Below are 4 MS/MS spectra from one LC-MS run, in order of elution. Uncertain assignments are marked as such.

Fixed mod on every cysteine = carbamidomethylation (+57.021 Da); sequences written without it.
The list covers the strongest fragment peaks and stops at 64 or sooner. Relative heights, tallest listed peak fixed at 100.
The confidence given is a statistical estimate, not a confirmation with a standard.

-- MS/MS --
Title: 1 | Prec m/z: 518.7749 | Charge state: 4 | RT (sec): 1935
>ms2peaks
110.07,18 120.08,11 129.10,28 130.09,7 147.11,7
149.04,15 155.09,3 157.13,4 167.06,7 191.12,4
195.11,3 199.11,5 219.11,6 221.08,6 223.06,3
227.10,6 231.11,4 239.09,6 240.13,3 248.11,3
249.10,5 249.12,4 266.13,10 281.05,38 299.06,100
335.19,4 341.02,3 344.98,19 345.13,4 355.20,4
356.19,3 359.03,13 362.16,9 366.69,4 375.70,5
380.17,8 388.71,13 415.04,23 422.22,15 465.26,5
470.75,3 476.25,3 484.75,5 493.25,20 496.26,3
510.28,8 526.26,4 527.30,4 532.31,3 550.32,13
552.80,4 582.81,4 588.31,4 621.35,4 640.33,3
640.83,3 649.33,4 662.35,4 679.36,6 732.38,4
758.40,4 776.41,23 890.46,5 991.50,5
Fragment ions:
110.07 → imm H
120.08 → imm F
129.10 → y1-18
130.09 → y1-17
147.11 → y1
248.11 → b2-18
249.10 → b2-17
266.13 → b2
335.19 → y3
355.20 → int. PEK
356.19 → int. QNL
362.16 → b3-18
366.69 → b6-18^2
375.70 → b6^2
380.17 → b3
388.71 → y7^2
422.22 → y4
465.26 → a4
476.25 → int. KEFA
484.75 → b8^2
493.25 → b4
496.26 → y9^2
532.31 → y5-18
550.32 → y5
552.80 → y10^2
582.81 → b10-18^2
588.31 → y11^2
621.35 → b5
640.33 → b11-17^2
640.83 → b11-17^2 iso1
679.36 → y6
732.38 → b6-18
758.40 → y7-18
776.41 → y7
890.46 → y8
991.50 → y9
Matches:
1. HQNLKEFALTNPEKSSTK - very strong, 99%
Calculated monoisotopic mass: 2071.0698 Da
Backbone bonds with an ion: 15 of 17
Protein match: Nucleotide exchange factor SIL1 (SIL1, Q9H173)

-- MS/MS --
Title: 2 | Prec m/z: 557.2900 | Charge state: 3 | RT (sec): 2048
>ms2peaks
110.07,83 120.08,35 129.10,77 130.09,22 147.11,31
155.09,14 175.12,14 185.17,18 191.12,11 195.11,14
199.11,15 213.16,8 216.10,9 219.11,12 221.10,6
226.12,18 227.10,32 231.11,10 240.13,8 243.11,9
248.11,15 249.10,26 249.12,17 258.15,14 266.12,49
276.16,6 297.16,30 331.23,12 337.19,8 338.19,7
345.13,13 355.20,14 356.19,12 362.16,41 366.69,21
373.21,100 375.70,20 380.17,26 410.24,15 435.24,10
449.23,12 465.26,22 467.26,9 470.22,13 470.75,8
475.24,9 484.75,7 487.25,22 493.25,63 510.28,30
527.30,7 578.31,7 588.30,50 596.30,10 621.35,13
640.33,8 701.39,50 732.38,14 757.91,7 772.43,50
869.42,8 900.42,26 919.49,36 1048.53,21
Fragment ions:
110.07 → imm H
120.08 → imm F
129.10 → y1-18
130.09 → y1-17
147.11 → y1
191.12 → int. FA-28
199.11 → int. PE-28
216.10 → int. TN
219.11 → int. FA
227.10 → int. PE
243.11 → int. QN
248.11 → b2-18
249.10 → b2-17
258.15 → y2-18
266.12 → b2
276.16 → y2
355.20 → y3-18
356.19 → int. QNL
362.16 → b3-18
366.69 → b6-18^2
373.21 → y3
375.70 → b6^2
380.17 → b3
449.23 → b7^2
465.26 → a4
470.22 → y4-17
475.24 → b4-18
484.75 → b8^2
487.25 → y4
493.25 → b4
588.30 → y5
621.35 → b5
640.33 → b11-17^2
701.39 → y6
732.38 → b6-18
772.43 → y7
919.49 → y8
1048.53 → y9
Matches:
1. HQNLKEFALTNPEK picked at isotope +1 - strong, 90%
Calculated monoisotopic mass: 1667.8631 Da
Backbone bonds with an ion: 12 of 13
Protein match: Nucleotide exchange factor SIL1 (SIL1, Q9H173)

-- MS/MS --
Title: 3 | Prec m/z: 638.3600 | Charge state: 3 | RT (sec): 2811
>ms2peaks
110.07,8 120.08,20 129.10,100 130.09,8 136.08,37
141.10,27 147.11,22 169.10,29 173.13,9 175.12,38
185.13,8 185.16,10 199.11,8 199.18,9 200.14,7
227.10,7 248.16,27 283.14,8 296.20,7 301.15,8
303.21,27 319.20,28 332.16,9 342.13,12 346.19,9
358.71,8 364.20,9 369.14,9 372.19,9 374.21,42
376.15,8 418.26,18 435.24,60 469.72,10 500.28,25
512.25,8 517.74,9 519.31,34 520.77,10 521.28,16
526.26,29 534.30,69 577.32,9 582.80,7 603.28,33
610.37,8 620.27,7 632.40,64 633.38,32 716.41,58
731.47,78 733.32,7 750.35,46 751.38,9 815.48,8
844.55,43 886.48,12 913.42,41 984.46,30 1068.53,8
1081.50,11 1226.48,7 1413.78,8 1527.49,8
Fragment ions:
129.10 → y1-18
130.09 → y1-17
147.11 → y1
169.10 → b2-17
248.16 → y2
283.14 → b3-18
301.15 → b3
319.20 → y3
342.13 → int. PED
372.19 → b4
418.26 → y4
469.72 → b9-18^2
500.28 → b5
519.31 → y5
526.26 → b10-18^2
582.80 → b11-18^2
632.40 → y6
731.47 → y7
844.55 → y8
1413.78 → y13
Matches:
1. KGDAKPEDN(+0.98)LLVLTVATK - weak, 55%
2. KGDAKPEDNLLVLTVATK picked at isotope +1 - weak, 45%
Protein match: Procollagen-lysine,2-oxoglutarate 5-dioxygenase 1 (PLOD1, Q02809)

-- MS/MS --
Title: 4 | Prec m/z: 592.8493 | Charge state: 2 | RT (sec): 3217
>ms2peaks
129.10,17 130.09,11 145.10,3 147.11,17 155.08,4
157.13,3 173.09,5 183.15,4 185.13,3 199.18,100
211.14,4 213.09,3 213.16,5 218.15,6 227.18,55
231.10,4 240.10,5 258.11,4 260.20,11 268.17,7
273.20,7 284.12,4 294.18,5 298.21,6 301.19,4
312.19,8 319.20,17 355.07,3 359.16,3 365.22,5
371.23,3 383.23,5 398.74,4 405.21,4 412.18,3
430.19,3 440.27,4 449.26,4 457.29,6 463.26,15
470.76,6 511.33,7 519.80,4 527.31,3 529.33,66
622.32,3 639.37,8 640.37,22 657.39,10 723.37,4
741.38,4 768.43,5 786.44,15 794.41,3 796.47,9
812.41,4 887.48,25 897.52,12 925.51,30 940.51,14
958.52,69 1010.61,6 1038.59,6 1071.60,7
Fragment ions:
129.10 → y1-18
130.09 → y1-17
145.10 → int. AT-28
147.11 → y1
155.08 → int. AT-18
157.13 → int. LA-28
173.09 → int. AT
183.15 → int. PL-28
185.13 → int. LA
199.18 → a2
211.14 → int. PL
213.09 → int. TE-18
218.15 → y2
227.18 → b2
231.10 → int. TE
240.10 → int. EQ-18
258.11 → int. EQ
294.18 → int. PLT-18
298.21 → b3
301.19 → y3-18
312.19 → int. PLT
319.20 → y3
359.16 → int. TEQ
383.23 → int. PLTA
430.19 → int. ATEQ
470.76 → y9-18^2
511.33 → y5-18
527.31 → y10-18^2
529.33 → y5
640.37 → y6-17
657.39 → y6
768.43 → y7-18
786.44 → y7
887.48 → y8
940.51 → y9-18
958.52 → y9
1071.60 → y10
Matches:
1. ILATEQPLTAK - very strong, 99%
Calculated monoisotopic mass: 1183.6812 Da
Backbone bonds with an ion: 9 of 10
Protein match: Nucleotide exchange factor SIL1 (SIL1, Q9H173)

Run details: The material is from Homo sapiens. Fragmentation method: HCD.